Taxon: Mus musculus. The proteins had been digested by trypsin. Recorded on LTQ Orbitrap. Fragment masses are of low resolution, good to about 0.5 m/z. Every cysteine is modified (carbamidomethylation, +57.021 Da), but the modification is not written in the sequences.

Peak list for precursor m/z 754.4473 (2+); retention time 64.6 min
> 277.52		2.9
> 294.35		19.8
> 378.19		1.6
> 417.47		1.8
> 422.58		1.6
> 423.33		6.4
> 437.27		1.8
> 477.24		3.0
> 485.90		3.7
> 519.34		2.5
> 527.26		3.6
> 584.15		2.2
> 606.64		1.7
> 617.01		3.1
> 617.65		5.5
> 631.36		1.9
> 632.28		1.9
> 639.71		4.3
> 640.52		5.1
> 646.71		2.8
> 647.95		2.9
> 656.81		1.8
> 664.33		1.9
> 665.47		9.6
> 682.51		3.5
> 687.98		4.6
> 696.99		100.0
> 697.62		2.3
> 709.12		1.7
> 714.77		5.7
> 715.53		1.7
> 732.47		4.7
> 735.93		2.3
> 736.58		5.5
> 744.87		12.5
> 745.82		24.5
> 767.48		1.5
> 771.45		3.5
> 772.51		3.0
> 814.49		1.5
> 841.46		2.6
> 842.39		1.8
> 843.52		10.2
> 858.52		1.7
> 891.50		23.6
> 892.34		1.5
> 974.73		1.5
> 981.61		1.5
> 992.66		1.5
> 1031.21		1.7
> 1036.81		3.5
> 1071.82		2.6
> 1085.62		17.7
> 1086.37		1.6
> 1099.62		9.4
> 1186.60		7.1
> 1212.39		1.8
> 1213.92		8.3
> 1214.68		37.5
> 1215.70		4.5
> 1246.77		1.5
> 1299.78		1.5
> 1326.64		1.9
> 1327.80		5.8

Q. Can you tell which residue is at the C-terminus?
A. R, arginine.

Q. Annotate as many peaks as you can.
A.
| m/z | ion |
|---|---|
| 294.35 | y2 |
| 423.33 | y3 |
| 527.26 | y8++ |
| 640.52 | y10++ |
| 665.47 | y5 |
| 687.98 | y11-H2O++ |
| 696.99 | y11++ |
| 745.82 | precursor-H2O++ |
| 843.52 | b7 |
| 891.50 | y7 |
| 892.34 | y7 iso1 |
| 1085.62 | b9 |
| 1214.68 | b10 |
| 1215.70 | b10 iso1 |
| 1327.80 | b11 |

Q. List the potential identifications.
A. {"DILLR(+6.02)PELEELR(+6.02)": "99%"}